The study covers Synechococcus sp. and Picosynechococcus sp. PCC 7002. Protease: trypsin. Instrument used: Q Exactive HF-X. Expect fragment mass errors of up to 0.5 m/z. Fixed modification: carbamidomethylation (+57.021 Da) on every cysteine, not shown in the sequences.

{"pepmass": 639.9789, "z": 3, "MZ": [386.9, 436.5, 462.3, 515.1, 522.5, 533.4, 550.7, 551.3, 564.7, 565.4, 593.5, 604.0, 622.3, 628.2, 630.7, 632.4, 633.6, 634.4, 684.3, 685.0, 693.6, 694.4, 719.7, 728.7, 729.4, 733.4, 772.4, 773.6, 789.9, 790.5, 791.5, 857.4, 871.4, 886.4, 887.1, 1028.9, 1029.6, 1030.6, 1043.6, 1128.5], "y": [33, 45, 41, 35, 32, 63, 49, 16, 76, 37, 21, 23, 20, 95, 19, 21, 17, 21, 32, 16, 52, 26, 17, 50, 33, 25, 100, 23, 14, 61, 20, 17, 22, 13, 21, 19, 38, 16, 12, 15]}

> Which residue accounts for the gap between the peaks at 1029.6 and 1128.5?
Taking the difference yields 98.9, in agreement with valine (V), residue mass 99.1.

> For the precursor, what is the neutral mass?
From (m/z − 1.00728) × 3 we get 1916.915 Da.

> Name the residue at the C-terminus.
K, lysine.

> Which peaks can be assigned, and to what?
462.3 y4+, 533.4 y5+ +A, 632.4 y6+ +V, 733.4 y7+ +T, 790.5 y8+ +G, 857.4 b6+, 1029.6 b8+ +GD, 515.1 b8++, 1128.5 b9+ +V, 564.7 b9++, 593.5 b10++ +G, 693.6 b12++ +TV, 728.7 b13++ +A, 772.4 b14++ +S, 1043.6 y11-H2O+, 604.0 y12-H2O++, 634.4 p-H2O+++, 791.5 y8+ isotope, 1030.6 b8+ isotope

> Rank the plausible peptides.
KESYWYGDVGTVASIDK [very high, 99%]